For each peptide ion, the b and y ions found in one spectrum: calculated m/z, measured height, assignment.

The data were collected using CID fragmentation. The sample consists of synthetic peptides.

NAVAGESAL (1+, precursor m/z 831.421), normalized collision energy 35
285.156, 43 = b3;
290.171, 13 = y3;
356.193, 57 = b4;
413.214, 29 = b5;
419.214, 12 = y4;
476.235, 107 = y5;
542.257, 319 = b6;
547.272, 493 = y6;
629.289, 300 = b7;
646.341, 235 = y7;
700.326, 999 = b8;
717.378, 24 = y8

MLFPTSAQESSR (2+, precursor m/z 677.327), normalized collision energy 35
245.132, 101 = b2;
262.151, 8 = y2;
339.164, 2 = y6++;
349.183, 18 = y3;
382.680, 1 = y7++;
392.200, 229 = b3;
433.204, 7 = y8++;
478.226, 25 = y4;
481.731, 333 = y9++;
489.253, 10 = b4;
555.265, 889 = y10++;
590.301, 15 = b5;
606.284, 34 = y5;
611.807, 22 = y11++;
677.321, 1 = y6;
677.333, 1 = b6;
748.370, 20 = b7;
764.353, 49 = y7;
865.401, 41 = y8;
876.428, 19 = b8;
962.454, 999 = y9;
1005.471, 14 = b9;
1092.503, 11 = b10;
1109.522, 164 = y10;
1179.535, 4 = b11;
1222.606, 8 = y11

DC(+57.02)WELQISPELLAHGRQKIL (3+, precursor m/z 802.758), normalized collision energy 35
245.186, 4 = y2;
251.173, 3 = y4++;
276.065, 90 = b2;
329.224, 2 = y5++;
373.281, 7 = y3;
426.264, 11 = y7++;
461.783, 102 = y8++;
462.144, 102 = b3;
501.340, 9 = y4;
518.325, 15 = y9++;
574.867, 27 = y10++;
591.187, 158 = b4;
639.388, 10 = y11++;
657.441, 13 = y5;
687.914, 156 = y12++;
704.271, 191 = b5;
714.462, 19 = y6;
731.430, 863 = y13++;
787.972, 832 = y14++;
832.329, 96 = b6;
851.521, 17 = y7;
852.002, 749 = y15++;
875.417, 12 = b15++;
908.544, 918 = y16++;
922.558, 14 = y8;
945.413, 174 = b7;
953.467, 7 = b16++;
973.065, 712 = y17++;
1017.497, 17 = b17++;
1032.446, 22 = b8;
1035.642, 10 = y9;
1066.105, 999 = y18++;
1081.544, 28 = b18++;
1138.086, 19 = b19++;
1146.120, 4 = y19++;
1148.726, 5 = y10;
1258.541, 3 = b10;
1277.769, 4 = y11;
1371.625, 4 = b11;
1374.822, 3 = y12;
1484.709, 1 = b12;
1692.805, 1 = b14

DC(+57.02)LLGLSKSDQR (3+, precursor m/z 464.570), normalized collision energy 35
152.092, 1 = y2++;
175.119, 15 = y1;
253.122, 5 = y4++;
276.065, 144 = b2;
303.178, 175 = y2;
317.169, 8 = y5++;
360.685, 34 = y6++;
389.149, 74 = b3;
417.227, 27 = y7++;
418.204, 28 = y3;
444.236, 22 = b8++;
445.738, 336 = y8++;
487.752, 8 = b9++;
502.233, 473 = b4;
502.280, 473 = y9++;
505.237, 50 = y4;
545.266, 111 = b10++;
558.822, 999 = y10++;
559.254, 999 = b5;
609.295, 5 = b11++;
633.331, 7 = y5;
638.838, 13 = y11++;
672.339, 25 = b6;
720.363, 3 = y6;
759.371, 17 = b7;
833.448, 1 = y7;
887.466, 4 = b8;
890.469, 1 = y8;
1003.553, 4 = y9

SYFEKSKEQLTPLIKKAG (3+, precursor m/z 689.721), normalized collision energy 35
202.137, 4 = y4++;
251.103, 127 = b2;
275.171, 77 = y3;
315.221, 78 = y6++;
328.158, 44 = b5++;
363.747, 157 = y7++;
398.171, 93 = b3;
403.266, 107 = y4;
414.271, 60 = y8++;
500.243, 135 = b8++;
516.350, 126 = y5;
527.214, 125 = b4;
534.842, 93 = y10++;
564.272, 100 = b9++;
599.364, 407 = y11++;
620.814, 131 = b10++;
629.434, 169 = y6;
663.411, 244 = y12++;
671.338, 999 = b11++;
706.927, 115 = y13++;
726.487, 924 = y7;
742.341, 105 = b6;
770.975, 236 = y14++;
776.406, 120 = b13++;
827.535, 355 = y8;
832.948, 249 = b14++;
835.496, 356 = y15++;
870.436, 86 = b7;
896.996, 149 = b15++;
909.030, 519 = y16++;
940.619, 120 = y9;
961.043, 77 = b16++;
990.562, 153 = y17++;
996.562, 39 = b17++;
999.478, 32 = b8;
1068.678, 25 = y10;
1127.537, 24 = b9;
1197.720, 3 = y11;
1240.621, 35 = b10;
1325.815, 6 = y12;
1341.668, 59 = b11;
1412.847, 7 = y13;
1551.805, 7 = b13;
1664.889, 2 = b14

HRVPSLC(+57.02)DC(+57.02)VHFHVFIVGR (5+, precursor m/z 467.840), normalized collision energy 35
147.587, 12 = b2++;
164.101, 3 = b4+++;
166.108, 16 = y3++;
175.119, 50 = y1;
193.112, 5 = b5+++;
197.121, 18 = b3++;
222.650, 54 = y4++;
232.140, 147 = y2;
276.501, 21 = y7+++;
284.150, 11 = b7+++;
289.164, 42 = b5++;
294.167, 40 = b2;
296.184, 109 = y5++;
322.492, 8 = b8+++;
325.524, 16 = y8+++;
331.209, 893 = y3;
345.706, 78 = b6++;
345.719, 78 = y6++;
371.210, 69 = y9+++;
393.236, 43 = b3;
404.233, 48 = y10+++;
414.248, 36 = y7++;
444.293, 999 = y4;
454.545, 93 = b11+++;
457.577, 183 = y11+++;
483.235, 186 = b8++;
487.782, 61 = y8++;
490.288, 20 = b4;
495.919, 68 = y12+++;
503.568, 55 = b12+++;
556.312, 140 = y9++;
563.250, 120 = b9++;
577.320, 27 = b5;
586.957, 59 = y14+++;
591.361, 437 = y5;
605.846, 25 = y10++;
612.784, 65 = b10++;
615.968, 39 = y15+++;
631.300, 181 = b15+++;
648.319, 52 = y16+++;
668.994, 103 = b16+++;
681.314, 112 = b11++;
681.341, 112 = y17+++;
690.405, 47 = b6;
690.430, 47 = y6;
733.375, 11 = y18+++;
743.375, 8 = y12++;
754.848, 160 = b12++;
823.377, 426 = b13++;
823.390, 426 = y13++;
827.489, 12 = y7;
850.435, 6 = b7;
872.912, 105 = b14++;
923.448, 2 = y15++;
946.446, 12 = b15++;
965.462, 6 = b8;
971.974, 3 = y16++;
974.557, 2 = y8;
1021.509, 1 = y17++;
1081.033, 1 = b18++;
1125.493, 2 = b9;
1224.561, 1 = b10

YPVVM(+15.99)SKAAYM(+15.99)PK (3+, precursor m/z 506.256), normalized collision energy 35
147.113, 23 = y1;
244.166, 91 = y2;
261.123, 216 = b2;
277.636, 2 = y4++;
313.154, 13 = y5++;
348.673, 41 = y6++;
360.192, 62 = b3;
391.201, 15 = y3;
411.215, 50 = b7++;
412.720, 17 = y7++;
446.733, 123 = b8++;
456.236, 15 = y8++;
459.260, 18 = b4;
482.252, 37 = b9++;
529.754, 130 = y9++;
554.264, 94 = y4;
563.784, 5 = b10++;
579.288, 273 = y10++;
606.296, 43 = b5;
625.301, 111 = y5;
637.301, 21 = b11++;
677.349, 999 = y12++;
685.828, 10 = b12++;
693.328, 24 = b6;
696.339, 169 = y6;
821.423, 31 = b7;
824.433, 7 = y7;
892.460, 1 = b8;
911.466, 4 = y8;
963.497, 8 = b9

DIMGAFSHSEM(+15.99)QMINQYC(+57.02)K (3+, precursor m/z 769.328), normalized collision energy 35
229.118, 30 = b2;
299.636, 9 = y4++;
307.143, 66 = y2;
356.658, 5 = y5++;
360.159, 38 = b3;
413.200, 40 = y6++;
430.192, 11 = b8++;
470.207, 163 = y3;
488.217, 62 = b5;
538.229, 12 = b10++;
542.749, 27 = y8++;
598.265, 115 = y4;
611.747, 96 = b11++;
616.267, 56 = y9++;
635.286, 44 = b6;
675.776, 881 = b12++;
712.308, 742 = y5;
722.318, 43 = b7;
724.304, 57 = y11++;
741.297, 999 = b13++;
792.834, 25 = y12++;
797.839, 426 = b14++;
825.392, 568 = y6;
836.350, 83 = y13++;
854.860, 44 = b15++;
859.377, 15 = b8;
909.884, 165 = y14++;
918.889, 130 = b16++;
946.409, 19 = b9;
956.433, 122 = y7;
973.913, 342 = y16++;
1000.421, 260 = b17++;
1039.434, 545 = y17++;
1075.451, 47 = b10;
1080.436, 599 = b18++;
1084.491, 47 = y8;
1095.976, 3 = y18++;
1222.487, 32 = b11;
1231.527, 12 = y9;
1350.545, 32 = b12;
1447.601, 1 = y11;
1481.586, 13 = b13;
1594.670, 19 = b14;
1836.771, 2 = b16

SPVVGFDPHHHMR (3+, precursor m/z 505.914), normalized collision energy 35
175.119, 118 = y1;
185.092, 70 = b2;
222.113, 2 = y3++;
284.160, 120 = b3;
290.642, 19 = y4++;
306.159, 28 = y2;
359.172, 45 = y5++;
383.229, 125 = b4;
407.698, 999 = y6++;
440.250, 70 = b5;
443.218, 66 = y3;
465.212, 45 = y7++;
537.262, 22 = b10++;
538.746, 106 = y8++;
567.257, 611 = y9++;
580.277, 87 = y4;
587.319, 41 = b6;
605.791, 35 = b11++;
616.791, 788 = y10++;
666.325, 674 = y11++;
671.311, 35 = b12++;
702.346, 261 = b7;
714.851, 39 = y12++;
717.336, 8 = y5;
799.398, 40 = b8;
814.389, 29 = y6;
936.457, 4 = b9

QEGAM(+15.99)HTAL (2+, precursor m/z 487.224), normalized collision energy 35
203.139, 143 = y2;
221.126, 2 = y4++;
258.108, 187 = b2;
304.187, 58 = y3;
315.130, 15 = b3;
330.163, 35 = y6++;
335.634, 15 = b6++;
358.673, 332 = y7++;
386.158, 205 = b7++;
386.167, 205 = b4;
421.677, 999 = b8++;
423.195, 47 = y8++;
441.246, 212 = y4;
533.202, 16 = b5;
588.281, 326 = y5;
659.318, 60 = y6;
670.261, 79 = b6;
716.340, 539 = y7;
771.309, 83 = b7;
842.346, 38 = b8;
845.382, 20 = y8

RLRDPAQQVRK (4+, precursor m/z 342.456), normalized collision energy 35
101.743, 1 = y2+++;
142.769, 1 = b3+++;
147.113, 19 = y1;
152.111, 2 = y2++;
177.452, 1 = y4+++;
181.112, 1 = b4+++;
201.645, 7 = y3++;
213.463, 28 = b5+++;
213.650, 28 = b3++;
220.138, 10 = y5+++;
237.142, 4 = b6+++;
243.817, 3 = y6+++;
265.674, 11 = y4++;
270.192, 105 = b2;
271.164, 999 = b4++;
276.168, 8 = y7+++;
279.828, 12 = b7+++;
303.214, 119 = y2;
314.510, 10 = y8+++;
319.690, 95 = b5++;
322.514, 15 = b8+++;
329.703, 21 = y5++;
355.209, 185 = b6++;
355.537, 185 = b9+++;
365.222, 33 = y6++;
402.282, 150 = y3;
404.239, 15 = y10+++;
407.571, 172 = b10+++;
413.748, 755 = y7++;
419.238, 134 = b7++;
426.294, 8 = b3;
471.262, 12 = y8++;
483.267, 62 = b8++;
530.341, 72 = y4;
532.802, 15 = b9++;
541.320, 16 = b4;
549.312, 3 = y9++;
605.854, 4 = y10++;
658.399, 19 = y5;
729.437, 3 = y6